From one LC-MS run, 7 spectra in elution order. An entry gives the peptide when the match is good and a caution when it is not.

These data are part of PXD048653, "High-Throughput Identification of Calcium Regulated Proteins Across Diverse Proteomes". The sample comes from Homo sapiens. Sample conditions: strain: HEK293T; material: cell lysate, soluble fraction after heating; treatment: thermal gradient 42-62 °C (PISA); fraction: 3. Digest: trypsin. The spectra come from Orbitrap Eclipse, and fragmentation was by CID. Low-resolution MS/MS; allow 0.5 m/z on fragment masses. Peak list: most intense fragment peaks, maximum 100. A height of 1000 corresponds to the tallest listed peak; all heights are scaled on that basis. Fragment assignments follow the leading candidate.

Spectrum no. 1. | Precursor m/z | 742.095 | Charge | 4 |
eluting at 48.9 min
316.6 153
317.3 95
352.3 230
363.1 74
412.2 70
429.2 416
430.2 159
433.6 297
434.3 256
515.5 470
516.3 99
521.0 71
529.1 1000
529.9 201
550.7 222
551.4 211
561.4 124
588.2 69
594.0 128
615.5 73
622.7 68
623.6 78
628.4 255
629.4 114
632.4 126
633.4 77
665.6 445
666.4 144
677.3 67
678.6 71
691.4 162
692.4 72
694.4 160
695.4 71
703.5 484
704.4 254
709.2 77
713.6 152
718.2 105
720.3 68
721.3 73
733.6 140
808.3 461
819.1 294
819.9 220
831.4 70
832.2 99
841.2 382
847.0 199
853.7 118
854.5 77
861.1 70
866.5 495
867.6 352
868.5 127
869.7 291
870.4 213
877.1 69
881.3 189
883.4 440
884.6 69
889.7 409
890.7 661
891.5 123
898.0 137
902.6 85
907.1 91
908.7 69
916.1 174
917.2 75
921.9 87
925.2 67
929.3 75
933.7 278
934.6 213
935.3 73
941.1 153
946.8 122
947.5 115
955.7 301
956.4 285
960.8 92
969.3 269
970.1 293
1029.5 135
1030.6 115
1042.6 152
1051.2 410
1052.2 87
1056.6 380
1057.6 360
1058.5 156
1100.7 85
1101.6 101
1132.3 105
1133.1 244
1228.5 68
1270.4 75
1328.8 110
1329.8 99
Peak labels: {"y4-NH3": 412.2, "y4": 429.2, "y4 isotope": 430.2, "b6 2+": 515.5, "y10 2+": 529.1, "b2": 561.4, "y12 2+": 622.7, "b3": 632.4, "b9 2+": 665.6, "y7-NH3": 677.3, "y7": 694.4, "y7 isotope": 695.4, "b4": 703.5, "b4 isotope": 704.4, "y15 2+": 819.1, "y8": 831.4, "b13-H3PO4 2+": 841.2, "b5": 866.5, "b5 isotope": 867.6, "y16 2+": 869.7, "b13 2+": 889.7, "y17 2+": 933.7, "b14 2+": 955.7, "b6": 1029.5, "y10": 1056.6, "b7": 1100.7, "y20 2+": 1132.3, "b8": 1228.5}
Call: (+304.21)-QQAAYYAQTS(+79.97)PQGMPQHPPAPQGQ
How sure: probable, 95%
Explained intensity: 40%

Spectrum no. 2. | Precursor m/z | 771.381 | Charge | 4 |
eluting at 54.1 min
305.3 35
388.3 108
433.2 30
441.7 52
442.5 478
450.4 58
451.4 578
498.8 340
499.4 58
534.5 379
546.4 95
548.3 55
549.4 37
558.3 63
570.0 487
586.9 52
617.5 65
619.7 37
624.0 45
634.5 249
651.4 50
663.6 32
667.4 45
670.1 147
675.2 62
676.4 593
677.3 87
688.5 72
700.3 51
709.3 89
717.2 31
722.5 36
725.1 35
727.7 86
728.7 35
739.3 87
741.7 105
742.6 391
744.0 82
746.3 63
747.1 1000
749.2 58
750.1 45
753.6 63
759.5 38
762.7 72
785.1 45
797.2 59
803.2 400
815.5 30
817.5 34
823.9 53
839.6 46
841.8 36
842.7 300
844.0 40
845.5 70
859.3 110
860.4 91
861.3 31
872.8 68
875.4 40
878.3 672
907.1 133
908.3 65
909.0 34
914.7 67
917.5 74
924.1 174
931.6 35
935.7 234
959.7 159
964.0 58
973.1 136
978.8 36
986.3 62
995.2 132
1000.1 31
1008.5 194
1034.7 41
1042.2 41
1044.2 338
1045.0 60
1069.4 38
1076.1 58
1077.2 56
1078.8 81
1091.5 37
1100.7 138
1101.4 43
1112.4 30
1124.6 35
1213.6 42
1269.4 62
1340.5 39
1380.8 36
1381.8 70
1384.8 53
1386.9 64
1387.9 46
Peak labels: {"y2 2+": 442.5, "y1": 451.4, "y3 2+": 498.8, "y4 2+": 534.5, "b2": 548.3, "y5 2+": 570.0, "y6 2+": 634.5, "b10-H3PO4 2+": 651.4, "y7 2+": 670.1, "b3": 676.4, "b3 isotope": 677.3, "b11-H3PO4 2+ or y15-H3PO4 3+": 709.3, "y8 2+": 727.7, "y15 3+": 741.7, "parent-H3PO4 4+": 747.1, "y17 3+": 803.2, "b13-H3PO4 2+": 823.9, "y10 2+": 842.7, "b14-H3PO4 2+": 859.3, "y11 2+": 907.1, "b6": 917.5, "b15-H3PO4 2+": 924.1, "y12 2+": 935.7, "b16-H3PO4 2+": 959.7, "b15 2+": 973.1, "b17-H3PO4 2+": 995.2, "b16 2+": 1008.5, "b17 2+": 1044.2, "b18 2+": 1100.7, "b8": 1213.6}
Call: (+304.21)-DQQPSGS(+79.97)EGEDDDAEAALK(+304.21)K(+304.21)
How sure: favoured, 80%
Alternatives: (+304.21)-DQQPS(+79.97)GSEGEDDDAEAALK(+304.21)K(+304.21) - outside chance, 20%
The peaks do not settle the modification site.

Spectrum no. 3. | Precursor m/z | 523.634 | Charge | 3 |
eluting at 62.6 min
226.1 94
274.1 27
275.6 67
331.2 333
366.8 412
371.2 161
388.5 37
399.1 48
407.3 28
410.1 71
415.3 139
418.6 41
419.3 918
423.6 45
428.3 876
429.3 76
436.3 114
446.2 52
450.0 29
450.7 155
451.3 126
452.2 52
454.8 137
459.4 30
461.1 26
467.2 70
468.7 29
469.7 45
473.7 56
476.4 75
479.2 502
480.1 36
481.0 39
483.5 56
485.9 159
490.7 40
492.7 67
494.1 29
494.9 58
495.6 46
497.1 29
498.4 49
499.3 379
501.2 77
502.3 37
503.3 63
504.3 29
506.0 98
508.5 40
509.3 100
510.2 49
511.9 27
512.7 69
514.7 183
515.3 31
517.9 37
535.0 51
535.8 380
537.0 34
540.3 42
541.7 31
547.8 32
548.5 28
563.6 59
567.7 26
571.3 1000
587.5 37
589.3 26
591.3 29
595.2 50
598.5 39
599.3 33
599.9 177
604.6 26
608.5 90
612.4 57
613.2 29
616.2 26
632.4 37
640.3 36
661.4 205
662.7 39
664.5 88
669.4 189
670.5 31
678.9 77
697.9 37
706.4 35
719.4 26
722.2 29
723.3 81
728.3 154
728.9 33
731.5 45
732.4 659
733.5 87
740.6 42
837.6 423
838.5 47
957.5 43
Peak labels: {"y2": 274.1, "b3 2+": 331.2, "b4 2+": 366.8, "y3": 371.2, "b5 2+": 415.3, "y9 2+": 419.3, "y4": 428.3, "y4 isotope": 429.3, "b1": 436.3, "b6 2+": 450.7, "y10 2+": 454.8, "b7 2+": 479.2, "y5": 499.3, "b2-H2O": 515.3, "b8 2+": 535.8, "b9 2+": 571.3, "b10 2+": 599.9, "y6": 612.4, "y6 isotope": 613.2, "b3": 661.4, "y7": 669.4, "y7 isotope": 670.5, "b4": 732.4, "b4 isotope": 733.5, "y9": 837.6, "y9 isotope": 838.5, "b7": 957.5}
Call: (+304.21)-MPQAPAGLAGPVR
How sure: secure, 99%
Explained intensity: 66%
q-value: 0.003
Cleavage: one end was not made by the enzyme

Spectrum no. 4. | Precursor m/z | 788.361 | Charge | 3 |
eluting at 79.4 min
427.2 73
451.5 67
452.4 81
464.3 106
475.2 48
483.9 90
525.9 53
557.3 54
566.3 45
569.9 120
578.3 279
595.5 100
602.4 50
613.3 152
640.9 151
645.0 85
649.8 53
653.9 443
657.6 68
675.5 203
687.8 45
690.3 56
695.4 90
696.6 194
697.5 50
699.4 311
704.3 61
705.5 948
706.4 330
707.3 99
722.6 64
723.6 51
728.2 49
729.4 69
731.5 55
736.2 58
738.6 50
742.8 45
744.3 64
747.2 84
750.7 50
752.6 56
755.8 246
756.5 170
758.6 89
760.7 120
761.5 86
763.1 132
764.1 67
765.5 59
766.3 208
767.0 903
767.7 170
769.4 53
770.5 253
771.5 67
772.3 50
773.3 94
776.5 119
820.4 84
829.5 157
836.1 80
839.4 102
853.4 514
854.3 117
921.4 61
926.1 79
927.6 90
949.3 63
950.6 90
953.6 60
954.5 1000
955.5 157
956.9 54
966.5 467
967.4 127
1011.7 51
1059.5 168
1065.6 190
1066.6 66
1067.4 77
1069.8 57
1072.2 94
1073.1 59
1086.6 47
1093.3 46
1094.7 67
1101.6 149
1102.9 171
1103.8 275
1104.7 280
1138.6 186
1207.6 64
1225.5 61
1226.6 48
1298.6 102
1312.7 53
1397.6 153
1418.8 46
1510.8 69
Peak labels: {"y6 2+": 427.2, "b1": 452.4, "y3": 464.3, "y7 2+": 483.9, "b2": 566.3, "b8 2+": 569.9, "y4": 578.3, "y9 2+": 613.3, "b9-H2O 2+": 640.9, "b10-H2O 2+": 690.3, "b3": 695.4, "b10 2+": 699.4, "y11 2+": 705.5, "b11 2+": 755.8, "y12 2+": 763.1, "b4-NH3": 765.5, "b12-H2O 2+": 820.4, "b12 2+": 829.5, "b5": 839.4, "y6": 853.4, "y6 isotope": 854.3, "b14 2+": 950.6, "b6": 954.5, "b6 isotope": 955.5, "y7": 966.5, "y7 isotope": 967.4, "b15 2+": 1059.5, "y8": 1065.6, "y8 isotope": 1066.6, "b8": 1138.6, "y9": 1225.5, "y9 isotope": 1226.6, "b9": 1298.6, "y10": 1312.7, "b10": 1397.6, "b11": 1510.8}
Call: (+304.21)-FNESGDPSC(+57.02)VIM(+15.99)QNW(+31.99)AR
How sure: probable, 90%
Explained intensity: 49%
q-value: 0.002

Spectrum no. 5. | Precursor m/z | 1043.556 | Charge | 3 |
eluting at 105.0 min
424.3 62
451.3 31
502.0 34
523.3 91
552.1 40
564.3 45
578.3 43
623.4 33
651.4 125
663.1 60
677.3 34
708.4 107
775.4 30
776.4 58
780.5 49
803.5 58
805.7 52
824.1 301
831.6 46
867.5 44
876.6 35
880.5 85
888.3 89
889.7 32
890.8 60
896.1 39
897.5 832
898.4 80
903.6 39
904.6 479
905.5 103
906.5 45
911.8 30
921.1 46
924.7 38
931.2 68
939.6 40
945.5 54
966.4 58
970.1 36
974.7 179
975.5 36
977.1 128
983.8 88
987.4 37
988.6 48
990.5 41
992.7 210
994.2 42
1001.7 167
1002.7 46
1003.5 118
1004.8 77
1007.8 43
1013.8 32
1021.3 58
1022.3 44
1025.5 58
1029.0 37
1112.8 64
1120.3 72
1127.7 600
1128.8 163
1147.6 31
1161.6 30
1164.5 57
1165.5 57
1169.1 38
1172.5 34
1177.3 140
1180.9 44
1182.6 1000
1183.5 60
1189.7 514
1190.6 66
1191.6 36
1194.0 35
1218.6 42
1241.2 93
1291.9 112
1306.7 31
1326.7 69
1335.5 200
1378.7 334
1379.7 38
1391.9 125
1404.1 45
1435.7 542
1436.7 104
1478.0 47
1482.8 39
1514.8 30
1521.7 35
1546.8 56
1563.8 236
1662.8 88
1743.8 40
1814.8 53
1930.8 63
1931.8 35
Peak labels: {"y7": 775.4, "b7": 776.4, "y13 2+": 824.1, "y14 2+": 880.5, "y8": 888.3, "y15 2+": 931.2, "y16 2+": 974.7, "b15-H2O 2+": 992.7, "b15 2+": 1001.7, "y18 2+": 1120.3, "y11": 1127.7, "y11 isotope": 1128.8, "b10-NH3": 1164.5, "y19 2+": 1177.3, "y20 2+": 1241.2, "y21 2+": 1291.9, "y22 2+": 1335.5, "y23 2+": 1391.9, "b25 2+": 1478.0, "b13": 1482.8}
Call: QSMISTQNQYSTLSK(+304.21)PAALTGTLEVR
How sure: secure, 99%
Explained intensity: 27%
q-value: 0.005

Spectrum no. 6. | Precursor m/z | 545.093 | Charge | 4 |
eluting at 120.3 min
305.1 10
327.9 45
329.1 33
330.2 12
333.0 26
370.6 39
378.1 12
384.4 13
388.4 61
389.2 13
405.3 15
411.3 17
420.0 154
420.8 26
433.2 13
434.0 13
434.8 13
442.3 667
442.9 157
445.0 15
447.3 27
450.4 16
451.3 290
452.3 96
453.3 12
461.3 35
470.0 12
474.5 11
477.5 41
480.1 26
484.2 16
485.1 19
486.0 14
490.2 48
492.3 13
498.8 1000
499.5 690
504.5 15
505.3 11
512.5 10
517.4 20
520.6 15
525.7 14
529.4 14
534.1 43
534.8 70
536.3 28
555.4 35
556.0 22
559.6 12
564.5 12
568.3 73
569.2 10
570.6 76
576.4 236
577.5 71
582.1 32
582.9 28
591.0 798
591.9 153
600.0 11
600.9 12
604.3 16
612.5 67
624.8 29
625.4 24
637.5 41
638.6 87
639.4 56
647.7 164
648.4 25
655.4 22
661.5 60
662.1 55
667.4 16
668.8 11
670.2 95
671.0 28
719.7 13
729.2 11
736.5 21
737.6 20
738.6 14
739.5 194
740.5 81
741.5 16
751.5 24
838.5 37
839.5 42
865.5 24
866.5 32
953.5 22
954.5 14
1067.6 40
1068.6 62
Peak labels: {"b5 2+": 420.0, "y2 2+": 442.3, "y1": 451.3, "y1 isotope": 452.3, "y3 2+": 498.8, "b3": 576.4, "b3 isotope": 577.5, "b8 2+": 591.0, "y5 2+": 612.5, "b9-H2O 2+": 638.6, "b9 2+": 647.7, "y6 2+": 670.2, "b4": 739.5, "b4 isotope": 740.5, "b5": 838.5, "b6": 953.5, "b6 isotope": 954.5, "b7": 1067.6}
Call: (+304.21)-SLAYVDNILK(+304.21)K(+304.21) with an M+1 precursor
How sure: secure, 99%
Explained intensity: 59%
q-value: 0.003

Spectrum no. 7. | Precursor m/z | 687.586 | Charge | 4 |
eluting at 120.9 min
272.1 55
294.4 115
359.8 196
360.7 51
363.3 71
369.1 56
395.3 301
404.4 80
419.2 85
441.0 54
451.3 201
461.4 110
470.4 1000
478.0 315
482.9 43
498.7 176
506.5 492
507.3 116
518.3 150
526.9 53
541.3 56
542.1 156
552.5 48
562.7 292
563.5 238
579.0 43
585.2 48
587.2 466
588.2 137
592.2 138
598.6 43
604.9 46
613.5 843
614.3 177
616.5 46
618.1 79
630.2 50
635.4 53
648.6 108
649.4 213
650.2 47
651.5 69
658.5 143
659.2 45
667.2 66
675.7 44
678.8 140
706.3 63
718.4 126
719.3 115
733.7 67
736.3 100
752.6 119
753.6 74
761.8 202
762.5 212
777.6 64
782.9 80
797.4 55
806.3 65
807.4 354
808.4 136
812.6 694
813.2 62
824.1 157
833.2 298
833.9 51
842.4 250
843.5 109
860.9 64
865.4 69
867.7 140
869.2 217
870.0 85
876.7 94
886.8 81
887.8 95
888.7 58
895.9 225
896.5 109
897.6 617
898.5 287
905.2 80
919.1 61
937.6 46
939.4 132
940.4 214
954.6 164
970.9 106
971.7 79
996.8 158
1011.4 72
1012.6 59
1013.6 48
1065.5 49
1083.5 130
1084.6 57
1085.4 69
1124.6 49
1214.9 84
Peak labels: {"y2-H2O": 272.1, "y5 2+": 294.4, "y3": 419.2, "y9 2+": 470.4, "b6 2+": 478.0, "b7 2+": 506.5, "b2": 518.3, "y5": 587.2, "y5 isotope": 588.2, "b9 2+": 613.5, "b3": 649.4, "b3 isotope": 650.2, "y6": 658.5, "b4-H2O": 718.4, "b4": 736.3, "y15 2+": 761.8, "b5": 807.4, "b5 isotope": 808.4, "y16 2+": 812.6, "b13-H2O 2+": 824.1, "b13 2+": 833.2, "y8": 842.4, "y8 isotope": 843.5, "y17 2+": 869.2, "b14 2+": 876.7, "b15-H2O 2+": 895.9, "y18 2+": 897.6, "y9": 939.4, "b6": 954.6, "y19 2+": 970.9, "y11-H2O": 1065.5, "y11": 1083.5, "y11 isotope": 1084.6, "b8": 1124.6}
Call: (+304.21)-NVMSAFGLTD(-18.01)DQVSGPPSAPAEDR
How sure: uncertain, 40%
Alternatives: (+304.21)-NVMSAFGLTDD(-18.01)QVSGPPSAPAEDR - uncertain, 40%; (+304.21)-NVMSAFGLT(-18.01)DDQVSGPPSAPAEDR - outside chance, 10%
The peaks do not settle the modification site.